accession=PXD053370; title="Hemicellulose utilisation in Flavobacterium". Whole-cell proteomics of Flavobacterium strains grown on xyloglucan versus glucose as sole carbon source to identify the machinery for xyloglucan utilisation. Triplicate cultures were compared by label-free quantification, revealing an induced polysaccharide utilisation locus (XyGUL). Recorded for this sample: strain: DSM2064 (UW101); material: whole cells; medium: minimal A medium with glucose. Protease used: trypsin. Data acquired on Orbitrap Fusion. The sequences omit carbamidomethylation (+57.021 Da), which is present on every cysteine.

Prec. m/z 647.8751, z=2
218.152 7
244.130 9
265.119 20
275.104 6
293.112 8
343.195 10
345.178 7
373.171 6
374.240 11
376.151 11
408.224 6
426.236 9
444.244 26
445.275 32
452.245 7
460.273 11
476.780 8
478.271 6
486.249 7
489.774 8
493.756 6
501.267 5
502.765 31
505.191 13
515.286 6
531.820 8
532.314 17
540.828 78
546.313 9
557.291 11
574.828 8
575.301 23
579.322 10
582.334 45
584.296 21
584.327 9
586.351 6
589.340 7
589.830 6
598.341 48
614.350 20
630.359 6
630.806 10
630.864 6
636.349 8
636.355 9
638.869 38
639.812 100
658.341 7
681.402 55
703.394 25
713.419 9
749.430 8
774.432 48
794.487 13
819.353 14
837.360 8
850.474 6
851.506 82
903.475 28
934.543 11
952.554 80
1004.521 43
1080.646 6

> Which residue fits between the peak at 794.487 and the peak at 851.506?
For a gap of 57.019, the match is glycine (G), with residue mass 57.021.

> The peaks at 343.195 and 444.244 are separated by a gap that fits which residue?
The gap comes to 101.049. The residue that fits is threonine (T), residue mass 101.048.

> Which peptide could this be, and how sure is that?
VDKTGIVHAGIGK, 0.99

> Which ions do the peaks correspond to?
244.130 (int DK); 343.195 (b3); 345.178 (int DKT); 374.240 (y4); 426.236 (b4-H2O); 444.244 (b4); 445.275 (y5); 476.780 (y10++); 489.774 (b10++); 501.267 (b5); 531.820 (y11-H2O++); 532.314 (y11-NH3++); 540.828 (y11++); 546.313 (b11++); 574.828 (b12++); 582.334 (y6); 586.351 (a6); 589.340 (y12-H2O++); 589.830 (y12-NH3++); 598.341 (y12++); 614.350 (b6); 638.869 (precursor-H2O++); 681.402 (y7); 713.419 (b7); 794.487 (y8); 850.474 (b8); 851.506 (y9); 934.543 (y10-H2O); 952.554 (y10); 1080.646 (y11)
Probably mixed in: EYTEAKDLEAK, charge 2, m/z 648.82; its peaks: 293.112 (b2); 460.273 (y4); 575.301 (y5); 703.394 (y6); 774.432 (y7); 837.360 (b7); 903.475 (y8); 1004.521 (y9)